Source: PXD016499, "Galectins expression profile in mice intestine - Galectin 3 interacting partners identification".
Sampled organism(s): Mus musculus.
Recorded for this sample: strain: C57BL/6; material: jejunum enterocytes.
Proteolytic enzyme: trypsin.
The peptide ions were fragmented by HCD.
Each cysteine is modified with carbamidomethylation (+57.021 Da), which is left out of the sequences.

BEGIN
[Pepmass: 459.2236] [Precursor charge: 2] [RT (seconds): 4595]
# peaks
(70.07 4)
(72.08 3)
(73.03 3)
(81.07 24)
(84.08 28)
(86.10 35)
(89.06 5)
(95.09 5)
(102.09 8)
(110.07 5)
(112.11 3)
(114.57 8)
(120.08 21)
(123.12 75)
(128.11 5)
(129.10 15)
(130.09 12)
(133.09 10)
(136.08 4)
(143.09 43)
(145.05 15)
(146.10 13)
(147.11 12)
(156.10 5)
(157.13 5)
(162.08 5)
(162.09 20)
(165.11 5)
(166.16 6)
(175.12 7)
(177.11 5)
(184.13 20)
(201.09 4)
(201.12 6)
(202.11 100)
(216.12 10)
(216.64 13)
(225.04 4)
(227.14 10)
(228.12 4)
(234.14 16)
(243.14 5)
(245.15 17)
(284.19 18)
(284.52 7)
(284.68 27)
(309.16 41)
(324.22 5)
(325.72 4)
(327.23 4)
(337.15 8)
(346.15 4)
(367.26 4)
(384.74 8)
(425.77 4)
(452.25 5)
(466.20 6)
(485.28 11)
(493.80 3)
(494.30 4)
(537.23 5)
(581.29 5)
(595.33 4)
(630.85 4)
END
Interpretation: [Delta:H(2)C(2)]-FYEAFSK
Chance of being right: 70%
Measured neutral mass: 916.433 Da
Explained peaks: 147.11 = y1 +K, 234.14 = y2 +S, 452.25 = y4 +AF, 581.29 = y5 +E, 337.15 = b2 +[Delta:H(2)C(2)]-FY, 466.20 = b3 +E, 537.23 = b4 +A, 129.10 = y1-18, 130.09 = y1-17, 146.10 = a1, 309.16 = a2, 84.08 = imm. K-17, 120.08 = imm. F, 136.08 = imm. Y